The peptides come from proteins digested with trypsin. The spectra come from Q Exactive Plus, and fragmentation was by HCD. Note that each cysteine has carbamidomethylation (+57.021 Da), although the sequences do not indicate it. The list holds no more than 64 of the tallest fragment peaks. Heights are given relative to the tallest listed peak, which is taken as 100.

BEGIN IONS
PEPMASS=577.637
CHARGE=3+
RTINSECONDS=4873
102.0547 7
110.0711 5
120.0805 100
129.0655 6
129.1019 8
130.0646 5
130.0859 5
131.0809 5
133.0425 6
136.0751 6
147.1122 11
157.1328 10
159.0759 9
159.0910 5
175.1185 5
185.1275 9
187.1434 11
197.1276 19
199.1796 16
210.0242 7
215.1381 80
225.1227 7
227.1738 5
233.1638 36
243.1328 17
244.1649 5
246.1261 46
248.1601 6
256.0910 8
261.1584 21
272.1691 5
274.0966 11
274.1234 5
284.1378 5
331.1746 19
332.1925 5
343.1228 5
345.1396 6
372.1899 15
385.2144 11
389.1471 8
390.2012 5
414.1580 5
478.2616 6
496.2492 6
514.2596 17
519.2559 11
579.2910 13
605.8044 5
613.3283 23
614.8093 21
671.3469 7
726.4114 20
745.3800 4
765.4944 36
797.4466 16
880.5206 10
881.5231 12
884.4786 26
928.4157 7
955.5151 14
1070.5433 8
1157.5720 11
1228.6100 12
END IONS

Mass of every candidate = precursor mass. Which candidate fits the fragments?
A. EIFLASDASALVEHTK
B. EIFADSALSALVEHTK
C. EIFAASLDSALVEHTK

A
Ion matches (b and y): 18 for A, 11 for B and 11 for C.

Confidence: firm
Assigned peaks: 102.0547 a1; 110.0711 H immonium; 120.0805 F immonium; 129.1019 y1-H2O; 130.0859 y1-NH3; 131.0809 AS-CO internal; 147.1122 y1; 157.1328 LA-CO internal; 159.0759 AS internal; 185.1275 LA internal; 215.1381 a2; 225.1227 b2-H2O; 233.1638 IF-CO internal; 243.1328 b2; 248.1601 y2; 261.1584 IF internal; 332.1925 FLA internal; 345.1396 ASDA internal; 372.1899 b3-H2O; 385.2144 y3; 390.2012 b3; 478.2616 y9++; 496.2492 y4-H2O; 514.2596 y4; 579.2910 y11++; 605.8044 y12-H2O++; 613.3283 y5; 614.8093 y12++; 671.3469 y13++; 726.4114 y6; 797.4466 y7; 884.4786 y8; 955.5151 y9; 1070.5433 y10; 1157.5720 y11; 1228.6100 y12